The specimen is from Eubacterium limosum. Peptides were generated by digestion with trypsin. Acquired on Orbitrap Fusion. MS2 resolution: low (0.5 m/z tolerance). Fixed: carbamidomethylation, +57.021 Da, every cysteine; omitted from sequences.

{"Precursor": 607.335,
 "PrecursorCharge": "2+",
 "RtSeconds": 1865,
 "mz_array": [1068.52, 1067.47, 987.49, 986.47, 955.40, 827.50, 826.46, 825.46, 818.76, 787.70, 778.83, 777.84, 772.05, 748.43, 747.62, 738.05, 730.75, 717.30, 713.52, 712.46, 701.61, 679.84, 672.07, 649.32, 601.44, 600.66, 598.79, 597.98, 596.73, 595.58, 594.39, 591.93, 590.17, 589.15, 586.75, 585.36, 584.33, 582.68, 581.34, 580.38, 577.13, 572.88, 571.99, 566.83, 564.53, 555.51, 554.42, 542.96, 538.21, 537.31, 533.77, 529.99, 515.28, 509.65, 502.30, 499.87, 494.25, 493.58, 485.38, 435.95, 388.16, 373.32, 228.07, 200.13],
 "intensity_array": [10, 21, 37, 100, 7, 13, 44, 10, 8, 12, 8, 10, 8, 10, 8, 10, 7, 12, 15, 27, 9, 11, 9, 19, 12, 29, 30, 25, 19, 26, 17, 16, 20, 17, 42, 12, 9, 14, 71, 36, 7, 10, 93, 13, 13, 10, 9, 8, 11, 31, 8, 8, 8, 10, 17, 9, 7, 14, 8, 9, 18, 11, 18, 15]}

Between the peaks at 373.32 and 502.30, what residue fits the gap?
The peaks are 128.98 apart, matching glutamate (E) with residue mass 129.04.

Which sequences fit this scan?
{"NLCNPIEIIK": "very strong"}

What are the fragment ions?
- y3, 373.32
- y4, 502.30
- y6, 712.46
- y7, 826.46
- y8, 986.47
- y8++, 494.25
- b2, 228.07
- b3, 388.16
- b9, 1067.47
- a2, 200.13
- y6 isotope, 713.52
- y7 isotope, 827.50
- y8 isotope, 987.49
- b9 isotope, 1068.52

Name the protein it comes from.
NAD(P)-binding protein (PTZ04_05920, A0ABT5UP82), residues 379 to 388 (shared; other genes: 2).